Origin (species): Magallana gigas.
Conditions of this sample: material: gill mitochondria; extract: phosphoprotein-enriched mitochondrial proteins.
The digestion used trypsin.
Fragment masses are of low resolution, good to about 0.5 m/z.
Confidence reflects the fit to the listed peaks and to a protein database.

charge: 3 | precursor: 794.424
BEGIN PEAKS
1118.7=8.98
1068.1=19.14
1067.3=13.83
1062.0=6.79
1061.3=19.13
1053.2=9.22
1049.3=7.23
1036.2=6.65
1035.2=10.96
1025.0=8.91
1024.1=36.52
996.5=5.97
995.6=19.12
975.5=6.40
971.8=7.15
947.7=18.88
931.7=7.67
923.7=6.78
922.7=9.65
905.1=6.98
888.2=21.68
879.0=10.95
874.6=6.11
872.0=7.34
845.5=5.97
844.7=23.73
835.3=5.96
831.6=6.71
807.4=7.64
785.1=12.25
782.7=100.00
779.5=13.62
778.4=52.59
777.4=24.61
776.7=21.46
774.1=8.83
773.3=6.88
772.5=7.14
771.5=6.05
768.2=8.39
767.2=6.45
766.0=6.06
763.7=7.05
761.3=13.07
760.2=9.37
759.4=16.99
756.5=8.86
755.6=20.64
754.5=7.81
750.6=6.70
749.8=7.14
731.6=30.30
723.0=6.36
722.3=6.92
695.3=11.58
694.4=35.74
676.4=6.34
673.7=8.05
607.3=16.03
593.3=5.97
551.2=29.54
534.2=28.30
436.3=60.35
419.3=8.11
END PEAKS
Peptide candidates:
  IYSIQREETLLDLLSSQGSTK (confidence 99%)
Chemical formula: C103H173N27O37
Calculated monoisotopic mass: 2380.2486 Da
Intensity explained: 28%
Backbone bonds with an ion: 9 of 20
Measured neutral mass: 2380.250 Da
Stretches of unproven order: I1-Y2, S3-R6, E7-D12, S19-K21
Fragment annotation: [(607.3, "y6"), (694.4, "y7"), (807.4, "y8"), (1053.2, "y19^2"), (761.3, "b6"), (731.6, "b12^2"), (844.7, "b14^2"), (888.2, "b15^2"), (931.7, "b16^2"), (995.6, "b17^2"), (1024.1, "b18^2"), (676.4, "y7-18"), (879.0, "b15-18^2"), (922.7, "b16-18^2"), (673.7, "b11^2 or y18^3"), (695.3, "y7 13C")]